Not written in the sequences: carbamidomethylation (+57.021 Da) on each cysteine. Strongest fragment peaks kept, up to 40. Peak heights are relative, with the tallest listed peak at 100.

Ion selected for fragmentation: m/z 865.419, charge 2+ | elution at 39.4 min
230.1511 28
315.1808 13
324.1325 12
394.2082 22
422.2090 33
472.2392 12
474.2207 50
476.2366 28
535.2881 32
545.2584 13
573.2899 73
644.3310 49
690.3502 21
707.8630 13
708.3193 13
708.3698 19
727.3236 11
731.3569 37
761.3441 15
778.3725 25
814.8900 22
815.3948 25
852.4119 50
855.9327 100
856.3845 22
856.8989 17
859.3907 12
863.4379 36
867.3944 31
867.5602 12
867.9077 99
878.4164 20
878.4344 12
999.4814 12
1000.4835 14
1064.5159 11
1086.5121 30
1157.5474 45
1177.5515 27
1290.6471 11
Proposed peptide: TKEDVAAFYNVEESK
Confidence: medium
Alternative assignments: TKEDVAAYFNVEESK, very low
The peaks leave doubt about the order of one residue pair.
Precursor neutral mass: 1728.823 Da
Peak assignments for the first candidate:
b5: 573.2899
b4: 474.2207
b6: 644.3310
y10: 1157.5474
y9: 1086.5121
b2: 230.1511
y14(2+) isotope: 815.3948
y14(2+): 814.8900
precursor-NH3(2+): 856.8989
internal KEDV: 472.2392

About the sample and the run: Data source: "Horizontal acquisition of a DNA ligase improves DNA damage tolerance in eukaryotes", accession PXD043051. The sample analysed here came from Adineta vaga. Sample conditions: material: whole animal soluble protein extract. Digestion: trypsin. Run on timsTOF Pro.